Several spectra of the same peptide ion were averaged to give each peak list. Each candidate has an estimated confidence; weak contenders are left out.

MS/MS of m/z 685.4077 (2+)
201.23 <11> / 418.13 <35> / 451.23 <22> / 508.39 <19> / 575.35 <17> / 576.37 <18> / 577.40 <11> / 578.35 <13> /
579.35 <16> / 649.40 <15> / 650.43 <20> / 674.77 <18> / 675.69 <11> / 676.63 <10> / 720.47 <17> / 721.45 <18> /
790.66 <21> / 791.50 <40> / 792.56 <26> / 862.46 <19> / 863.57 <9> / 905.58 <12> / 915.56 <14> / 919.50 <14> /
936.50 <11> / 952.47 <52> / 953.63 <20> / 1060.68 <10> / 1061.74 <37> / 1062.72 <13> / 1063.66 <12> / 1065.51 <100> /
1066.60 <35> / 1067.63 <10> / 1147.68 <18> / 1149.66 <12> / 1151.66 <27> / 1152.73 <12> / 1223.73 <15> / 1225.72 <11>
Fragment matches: 418.13 -> b(1), 451.23 -> y(1), 508.39 -> y(2), 578.35 -> b(2), 579.35 -> y(3), 649.40 -> b(3), 650.43 -> y(4), 720.47 -> b(4), 721.45 -> y(5), 791.50 -> b(5), 862.46 -> b(6), 863.57 -> b(6) 13C, 919.50 -> b(7), 952.47 -> y(7), 953.63 -> y(7) 13C
Possible peptides:
- [iTRAQ8plex]-LC[Carbamidomethyl]AAAAGK[iTRAQ8plex] | 0.99
Elemental formula: C45[13C]14H104N16[15N]2O16S | Calculated mass: 1368.8009 Da | Protein match: Chloroplast stem-loop binding protein of 41 kDa a, chloroplastic (CSP41A, Q9LYA9) | Protein's organism: Arabidopsis thaliana | Residues the ladder does not order: none

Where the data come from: The biological source of the sample is Arabidopsis thaliana. Dissociation method: CID. MS2 resolution: low (0.5 m/z tolerance).